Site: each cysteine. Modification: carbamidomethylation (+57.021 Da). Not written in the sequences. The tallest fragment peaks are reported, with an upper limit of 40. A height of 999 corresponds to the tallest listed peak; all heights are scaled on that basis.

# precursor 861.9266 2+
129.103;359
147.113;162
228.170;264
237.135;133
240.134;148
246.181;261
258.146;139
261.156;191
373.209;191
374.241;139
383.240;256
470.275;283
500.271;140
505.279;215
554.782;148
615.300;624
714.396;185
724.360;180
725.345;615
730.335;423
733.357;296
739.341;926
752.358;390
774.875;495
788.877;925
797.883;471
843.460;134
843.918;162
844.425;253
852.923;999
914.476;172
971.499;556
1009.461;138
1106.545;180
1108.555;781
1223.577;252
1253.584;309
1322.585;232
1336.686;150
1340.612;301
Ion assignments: 852.92 -> parent-H2O++; 739.34 -> b13++; 788.88 -> b14++; 1108.56 -> y10+; 615.30 -> b5+; 971.50 -> y9+; 797.88 -> y14++; 730.34 -> b13-H2O++; 752.36 -> b6+; 129.10 -> y1-H2O+; 1253.58 -> b11+; 1340.61 -> b12+; 733.36 -> y13++; 470.28 -> y4+; 228.17 -> y2-H2O+; 246.18 -> y2+; 383.24 -> y3+; 1223.58 -> y11+; 714.40 -> y6+; 724.36 -> y13-H2O++; 914.48 -> y8+; 147.11 -> y1+; 240.13 -> b2-H2O+; 554.78 -> y10++; 500.27 -> b4+; 258.15 -> b2+; 1009.46 -> b9+; 237.14 -> internal-HV
Shortlist:
1) KEELDHGAEMLSHVK (firm, 99%)
Mods: none; Monoisotopic mass: 1721.8407 Da; Precursor mass error: -1.2 ppm; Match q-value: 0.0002; Neutral mass: 1721.839 Da; Order not fixed by the main ion series: E3-L4, A8-E9, M10-L11

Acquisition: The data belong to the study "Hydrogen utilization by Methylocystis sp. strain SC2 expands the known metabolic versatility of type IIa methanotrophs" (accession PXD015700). The material is from Methylocystis hydrogenophila. The peptides result from digestion with trypsin. Instrument: Q Exactive.